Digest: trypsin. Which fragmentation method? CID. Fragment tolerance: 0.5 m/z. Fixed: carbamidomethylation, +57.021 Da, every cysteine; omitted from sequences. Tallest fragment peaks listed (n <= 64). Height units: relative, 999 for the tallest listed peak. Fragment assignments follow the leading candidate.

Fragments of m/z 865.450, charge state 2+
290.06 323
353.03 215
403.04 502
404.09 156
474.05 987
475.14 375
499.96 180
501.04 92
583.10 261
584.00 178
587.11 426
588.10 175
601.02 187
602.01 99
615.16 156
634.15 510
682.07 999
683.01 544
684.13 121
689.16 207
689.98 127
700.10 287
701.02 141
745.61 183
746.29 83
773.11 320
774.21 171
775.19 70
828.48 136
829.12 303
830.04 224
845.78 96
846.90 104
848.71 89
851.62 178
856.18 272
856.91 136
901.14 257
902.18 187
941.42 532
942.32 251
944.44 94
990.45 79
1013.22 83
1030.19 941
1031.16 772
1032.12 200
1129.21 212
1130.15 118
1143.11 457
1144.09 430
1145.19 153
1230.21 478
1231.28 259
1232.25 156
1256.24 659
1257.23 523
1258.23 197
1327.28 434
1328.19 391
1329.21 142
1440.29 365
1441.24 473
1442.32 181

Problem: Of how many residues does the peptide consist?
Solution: The peptide is 14 residues long.

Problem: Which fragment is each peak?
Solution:
| m/z | ion |
|---|---|
| 290.06 | y2 +DR |
| 403.04 | y3 +L |
| 474.05 | y4 +A |
| 587.11 | y5 +L |
| 773.11 | y6 +W |
| 901.14 | y7 +Q |
| 1030.19 | y8 +E |
| 1129.21 | y9 +V |
| 1230.21 | y10 +T |
| 689.16 | y11++ +F |
| 745.61 | y12++ +L |
| 353.03 | b3 +(pyro)-QQL |
| 499.96 | b4 +F |
| 601.02 | b5 +T |
| 700.10 | b6 +V |
| 829.12 | b7 +E |
| 1143.11 | b9 +QW |
| 1256.24 | b10 +L |
| 1327.28 | b11 +A |
| 1440.29 | b12 +L |
| 1013.22 | y8-NH3 |
| 583.10 | b5-H2O |
| 682.07 | b6-H2O |
| 856.18 | precursor-H2O++ |
| 404.09 | y3 M+1 |
| 475.14 | y4 M+1 |
| 588.10 | y5 M+1 |
| 683.01 | b6-H2O M+1 |
| 701.02 | b6 M+1 |
| 774.21 | y6 M+1 |
| 902.18 | y7 M+1 |
| 1031.16 | y8 M+1 |
| 1130.15 | y9 M+1 |
| 1231.28 | y10 M+1 |
| 1257.23 | b10 M+1 |
| 1328.19 | b11 M+1 |

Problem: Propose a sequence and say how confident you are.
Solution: (pyro)-QQLFTVEQWLALDR (99%)

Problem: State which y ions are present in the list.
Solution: y2, y3, y4, y5, y6, y7, y8, y9, y10, y11 and y12.